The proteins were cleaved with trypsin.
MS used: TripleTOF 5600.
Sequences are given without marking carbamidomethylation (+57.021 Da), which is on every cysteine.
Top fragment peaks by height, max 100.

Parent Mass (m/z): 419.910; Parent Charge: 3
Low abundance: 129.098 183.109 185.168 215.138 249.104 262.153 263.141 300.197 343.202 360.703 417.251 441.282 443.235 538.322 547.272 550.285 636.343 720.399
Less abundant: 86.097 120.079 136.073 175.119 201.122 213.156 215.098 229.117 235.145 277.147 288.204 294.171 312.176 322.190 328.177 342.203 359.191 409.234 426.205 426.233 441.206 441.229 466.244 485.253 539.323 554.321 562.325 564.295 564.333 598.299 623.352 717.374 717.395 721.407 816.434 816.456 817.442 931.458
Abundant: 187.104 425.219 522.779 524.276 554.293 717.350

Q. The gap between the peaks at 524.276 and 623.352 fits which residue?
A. Peak-to-peak difference 99.076; matches valine (V), residue mass 99.068.

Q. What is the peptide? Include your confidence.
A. VLEVPPVVYSR (confidence 0.99)

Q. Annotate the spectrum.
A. {"y4": 524.276, "y3": 425.219, "y5++": 312.176, "y7": 817.442, "imm L/I": 86.097, "y1": 175.119, "y7++": 409.234, "y5": 623.352, "b3": 342.203, "b2": 213.156, "imm Y": 136.073, "a2": 185.168, "y6++": 360.703, "y6": 720.399, "b5": 538.322, "y2": 262.153}